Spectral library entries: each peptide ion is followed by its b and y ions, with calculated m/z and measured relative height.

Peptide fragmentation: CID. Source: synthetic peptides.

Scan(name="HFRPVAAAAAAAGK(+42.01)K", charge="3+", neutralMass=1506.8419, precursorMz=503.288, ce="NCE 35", x=[147.1128, 258.6606, 285.1346, 294.1792, 317.2183, 319.1821, 329.6978, 354.7007, 365.2163, 374.2398, 390.2192, 425.7378, 436.2534, 441.2357, 445.2769, 461.2563, 485.7876, 496.7749, 516.3140, 532.2934, 534.3140, 567.8120, 587.3511, 596.3227, 612.3646, 637.3569, 658.3882, 681.3755, 685.8988, 708.3940, 729.4254, 779.4311, 800.4625, 850.4683, 871.4996, 921.5054, 992.5425], rel_int=[1, 2, 3, 4, 4, 4, 3, 5, 1, 21, 22, 67, 11, 4, 31, 100, 6, 96, 41, 37, 1, 20, 37, 4, 16, 7, 23, 16, 22, 6, 8, 9, 2, 10, 2, 5, 1], label=["y1", "y5 2+", "b2", "y6 2+", "y2", "b5 2+", "y7 2+", "b6 2+", "y8 2+", "y3", "b7 2+", "b8 2+", "y10 2+", "b3", "y4", "b9 2+", "y11 2+", "b10 2+", "y5", "b11 2+", "y12 2+", "b12 2+", "y6", "b13 2+", "y13 2+", "b5", "y7", "b14 2+", "y14 2+", "b6", "y8", "b7", "y9", "b8", "y10", "b9", "b10"])

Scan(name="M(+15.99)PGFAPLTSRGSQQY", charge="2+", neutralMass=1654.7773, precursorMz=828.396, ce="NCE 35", x=[245.0954, 302.1169, 310.1397, 438.1983, 449.1853, 520.2224, 568.7884, 604.3069, 673.8297, 677.8411, 706.3519, 730.3593, 737.8590, 738.3529, 754.8782, 926.4326, 1039.5167, 1074.5400, 1136.5695, 1207.6066, 1218.5936, 1346.6521, 1354.6750, 1411.6964, 1508.7493], rel_int=[1, 3, 3, 1, 7, 20, 7, 3, 2, 3, 9, 4, 12, 14, 7, 12, 3, 3, 100, 28, 2, 5, 6, 5, 1], label=["b2", "b3", "y2", "y3", "b4", "b5", "y10 2+", "y11 2+", "b13 2+", "y12 2+", "y13 2+", "b7", "b14 2+", "y6", "y14 2+", "y8", "y9", "b10", "y10", "y11", "b12", "b13", "y12", "y13", "y14"])

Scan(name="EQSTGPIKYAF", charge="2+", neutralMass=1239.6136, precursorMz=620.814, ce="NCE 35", x=[237.1234, 258.1085, 345.1405, 369.7129, 398.2236, 400.1867, 421.2243, 446.1881, 448.7475, 492.2635, 502.7560, 503.2096, 528.2817, 538.2745, 556.2928, 600.2624, 641.3657, 713.3464, 738.4185, 795.4399, 841.4414, 896.4876, 983.5197, 1004.5048, 1075.5419], rel_int=[28, 10, 5, 2, 2, 19, 3, 3, 4, 24, 14, 8, 78, 100, 4, 3, 2, 17, 42, 46, 17, 20, 37, 23, 44], label=["y2", "b2", "b3", "y6 2+", "y7 2+", "y3", "b8 2+", "b4", "y8 2+", "y9 2+", "b9 2+", "b5", "y4", "b10 2+", "y10 2+", "b6", "y5", "b7", "y6", "y7", "b8", "y8", "y9", "b9", "b10"])